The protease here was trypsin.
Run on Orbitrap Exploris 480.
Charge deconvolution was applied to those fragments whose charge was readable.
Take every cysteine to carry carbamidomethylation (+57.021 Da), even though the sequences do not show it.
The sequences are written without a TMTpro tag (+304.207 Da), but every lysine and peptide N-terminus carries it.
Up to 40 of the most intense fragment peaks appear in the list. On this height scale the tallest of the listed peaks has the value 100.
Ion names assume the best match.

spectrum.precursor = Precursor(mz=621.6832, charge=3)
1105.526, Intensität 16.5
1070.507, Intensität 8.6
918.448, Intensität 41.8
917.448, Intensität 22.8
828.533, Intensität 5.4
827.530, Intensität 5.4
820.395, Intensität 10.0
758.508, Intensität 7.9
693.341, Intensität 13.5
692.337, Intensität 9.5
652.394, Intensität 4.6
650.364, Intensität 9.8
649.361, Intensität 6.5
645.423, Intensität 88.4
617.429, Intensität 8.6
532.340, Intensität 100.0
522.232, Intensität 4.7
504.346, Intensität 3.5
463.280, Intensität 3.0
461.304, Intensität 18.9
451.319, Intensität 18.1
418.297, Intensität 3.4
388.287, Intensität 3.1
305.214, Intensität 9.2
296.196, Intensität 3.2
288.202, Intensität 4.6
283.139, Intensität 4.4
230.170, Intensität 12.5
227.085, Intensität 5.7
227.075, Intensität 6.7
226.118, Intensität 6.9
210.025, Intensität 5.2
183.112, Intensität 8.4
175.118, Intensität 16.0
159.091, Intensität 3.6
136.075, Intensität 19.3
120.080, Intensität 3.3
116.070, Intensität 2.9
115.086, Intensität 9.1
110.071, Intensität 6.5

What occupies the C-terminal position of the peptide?
R, arginine.

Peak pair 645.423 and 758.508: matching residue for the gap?
The spacing of 113.085 matches leucine or isoleucine (L/I), whose residue mass is 113.084.

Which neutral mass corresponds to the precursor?
It is 1862.028 Da, since (m/z − 1.00728) × 3 gives that value.

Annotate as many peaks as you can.
175.118 [y_1 +R] | 522.232 [y_4 +MTD] | 692.337 [y_6 +GL] | 820.395 [y_7 +Q] | 917.448 [y_8 +P] | 1105.526 [y_10 +ST] | 461.304 [b_2 +GV] | 532.340 [b_3 +A] | 645.423 [b_4 +I] | 758.508 [b_5 +I] | 827.530 [b_6-H2O] | 504.346 [a_3] | 617.429 [a_4] | 226.118 [int. PQ] | 283.139 [int. PQG] | 305.214 [intact tag] | 828.533 [b_6-H2O isotope]

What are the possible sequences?
GVAIISTPQGLMTDR
Est. probability: 99%
Next best: nothing close

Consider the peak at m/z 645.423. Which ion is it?
Ion: b_4. m/z: 645.423. Corresponds to the first 4 residues (GVAI), charge 1+.

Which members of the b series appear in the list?
b2, b3, b4 and b5.

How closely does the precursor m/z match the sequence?
The theoretical value, m/z 621.6825, yields a relative error of +1.2 ppm.

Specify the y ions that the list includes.
y1, y4, y6, y7, y8 and y10.